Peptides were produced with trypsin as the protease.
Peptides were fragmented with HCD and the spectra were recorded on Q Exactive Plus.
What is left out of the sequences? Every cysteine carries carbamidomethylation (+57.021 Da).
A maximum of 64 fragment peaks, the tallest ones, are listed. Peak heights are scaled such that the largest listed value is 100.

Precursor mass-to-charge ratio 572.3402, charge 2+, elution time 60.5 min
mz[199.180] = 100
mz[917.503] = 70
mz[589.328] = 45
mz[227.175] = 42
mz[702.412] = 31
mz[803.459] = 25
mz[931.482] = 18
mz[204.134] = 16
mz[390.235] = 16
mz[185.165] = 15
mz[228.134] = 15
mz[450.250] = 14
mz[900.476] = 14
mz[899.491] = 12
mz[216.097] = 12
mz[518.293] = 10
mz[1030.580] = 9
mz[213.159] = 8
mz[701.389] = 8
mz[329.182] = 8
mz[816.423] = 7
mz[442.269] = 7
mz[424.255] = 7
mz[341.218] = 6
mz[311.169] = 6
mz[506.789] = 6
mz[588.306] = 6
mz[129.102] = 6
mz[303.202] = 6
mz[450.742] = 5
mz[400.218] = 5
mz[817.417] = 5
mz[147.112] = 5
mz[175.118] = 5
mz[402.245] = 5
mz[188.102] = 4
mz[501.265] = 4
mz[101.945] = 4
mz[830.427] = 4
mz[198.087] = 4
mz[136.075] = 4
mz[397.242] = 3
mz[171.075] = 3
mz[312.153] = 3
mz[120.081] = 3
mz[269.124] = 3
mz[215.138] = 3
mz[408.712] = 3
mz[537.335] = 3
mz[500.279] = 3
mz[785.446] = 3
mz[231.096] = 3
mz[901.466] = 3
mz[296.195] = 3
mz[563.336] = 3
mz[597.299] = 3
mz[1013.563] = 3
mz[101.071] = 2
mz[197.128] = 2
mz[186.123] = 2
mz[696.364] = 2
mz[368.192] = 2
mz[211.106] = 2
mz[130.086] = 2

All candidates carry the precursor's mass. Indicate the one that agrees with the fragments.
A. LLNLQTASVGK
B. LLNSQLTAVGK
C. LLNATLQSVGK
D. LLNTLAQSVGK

Answer: D
Per candidate, the matched b and y ions number 9 for A, 8 for B, 10 for C and 13 for D.

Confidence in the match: 99%
Peak assignments:
101.071 → Imm-Q
129.102 → y(1)-H2O
130.086 → y(1)-NH3
147.112 → y(1)
186.123 → y(2)-H2O
188.102 → internal NT-CO
197.128 → internal TL-H2O
198.087 → internal NT-H2O
199.180 → a(2)
204.134 → y(2)
215.138 → internal TL
216.097 → internal NT
227.175 → b(2)
228.134 → internal LN
303.202 → y(3)
311.169 → internal LNT-H2O
329.182 → internal LNT
341.218 → b(3)
390.235 → y(4)
400.218 → internal NTLA
424.255 → b(4)-H2O
442.269 → b(4)
450.250 → y(9)-H2O++
450.742 → y(9)-NH3++
500.279 → y(5)-H2O
501.265 → y(5)-NH3
506.789 → y(10)-H2O++
518.293 → y(5)
537.335 → b(5)-H2O
563.336 → precursor-H2O++
589.328 → y(6)
702.412 → y(7)
785.446 → y(8)-H2O
803.459 → y(8)
899.491 → y(9)-H2O
900.476 → y(9)-NH3
917.503 → y(9)
1013.563 → y(10)-NH3
1030.580 → y(10)